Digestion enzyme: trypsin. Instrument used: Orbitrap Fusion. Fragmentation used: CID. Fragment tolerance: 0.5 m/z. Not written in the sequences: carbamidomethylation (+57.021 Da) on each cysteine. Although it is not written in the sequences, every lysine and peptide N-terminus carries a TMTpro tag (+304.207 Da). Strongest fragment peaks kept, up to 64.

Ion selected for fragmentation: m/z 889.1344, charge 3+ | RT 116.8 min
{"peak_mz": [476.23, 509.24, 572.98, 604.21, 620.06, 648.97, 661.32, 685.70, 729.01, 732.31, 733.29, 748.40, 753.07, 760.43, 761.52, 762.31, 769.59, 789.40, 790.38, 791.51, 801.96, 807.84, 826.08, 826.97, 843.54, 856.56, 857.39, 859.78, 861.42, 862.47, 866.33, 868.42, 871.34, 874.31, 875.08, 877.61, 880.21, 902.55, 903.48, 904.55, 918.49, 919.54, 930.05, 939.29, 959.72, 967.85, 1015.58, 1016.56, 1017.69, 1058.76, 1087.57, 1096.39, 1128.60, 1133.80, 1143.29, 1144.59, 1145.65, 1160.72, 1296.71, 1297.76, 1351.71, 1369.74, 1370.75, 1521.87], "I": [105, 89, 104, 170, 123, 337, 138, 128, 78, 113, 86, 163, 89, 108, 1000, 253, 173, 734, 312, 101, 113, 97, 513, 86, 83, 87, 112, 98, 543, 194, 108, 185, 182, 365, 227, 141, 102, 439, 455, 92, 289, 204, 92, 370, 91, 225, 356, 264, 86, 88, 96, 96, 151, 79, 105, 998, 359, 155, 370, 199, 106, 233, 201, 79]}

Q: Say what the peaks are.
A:
m/z 476.23: y4
m/z 604.21: y5
m/z 648.97: y12(2+)
m/z 732.31: y6
m/z 748.40: b4
m/z 760.43: b12-H2O(2+)
m/z 761.52: y14(2+)
m/z 769.59: b12(2+)
m/z 789.40: y7
m/z 790.38: y7+i
m/z 826.08: y15(2+) or b13(2+)
m/z 843.54: b5-H2O
m/z 861.42: b5
m/z 862.47: b5+i
m/z 874.31: y16(2+)
m/z 902.55: y8
m/z 918.49: b6
m/z 919.54: b6+i
m/z 930.05: b15-H2O(2+)
m/z 939.29: b15(2+)
m/z 959.72: y18(2+)
m/z 967.85: b16(2+)
m/z 1015.58: y9 or b7
m/z 1128.60: y10
m/z 1144.59: b8
m/z 1145.65: b8+i
m/z 1296.71: y12
m/z 1297.76: y12+i
m/z 1351.71: b10-H2O
m/z 1369.74: b10
m/z 1370.75: b10+i
m/z 1521.87: y14

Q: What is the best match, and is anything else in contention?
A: EAQDLGPEPQPALLLGQQEGDR (almost certain)